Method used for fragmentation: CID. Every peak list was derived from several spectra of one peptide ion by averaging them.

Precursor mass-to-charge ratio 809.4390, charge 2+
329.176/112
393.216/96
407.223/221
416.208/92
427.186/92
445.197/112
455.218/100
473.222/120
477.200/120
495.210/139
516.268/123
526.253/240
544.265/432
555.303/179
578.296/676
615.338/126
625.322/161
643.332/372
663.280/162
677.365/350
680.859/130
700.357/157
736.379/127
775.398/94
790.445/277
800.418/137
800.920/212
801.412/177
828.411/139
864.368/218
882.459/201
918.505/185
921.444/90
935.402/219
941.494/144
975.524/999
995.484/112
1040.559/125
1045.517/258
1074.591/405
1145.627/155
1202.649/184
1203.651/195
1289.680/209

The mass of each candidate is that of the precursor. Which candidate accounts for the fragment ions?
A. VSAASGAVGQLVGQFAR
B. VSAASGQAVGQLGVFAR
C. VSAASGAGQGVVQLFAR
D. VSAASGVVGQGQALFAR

The answer is VSAASGAVGQLVGQFAR, option A.

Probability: 99%
Identified fragments: y9 at 975.524; y5 at 578.296; b7 at 544.265; y10 at 1074.591; b8 at 643.332; y6 at 677.365; y7 at 790.445; b7-H2O at 526.253; parent-NH3(2+) at 800.920; y13 at 1289.680; y12 13C at 1203.651; y8 at 918.505; y12 at 1202.649; parent-NH3(2+) 13C at 801.412; b8-H2O at 625.322; b9 at 700.357; y11 at 1145.627; b11 at 941.494; b10 at 828.411; parent-H2O(2+) at 800.418; y14(2+) at 680.859; a8 at 615.338; b12 at 1040.559; a7 at 516.268; b4 at 329.176; b6-H2O at 455.218; y3 at 393.216; b5 at 416.208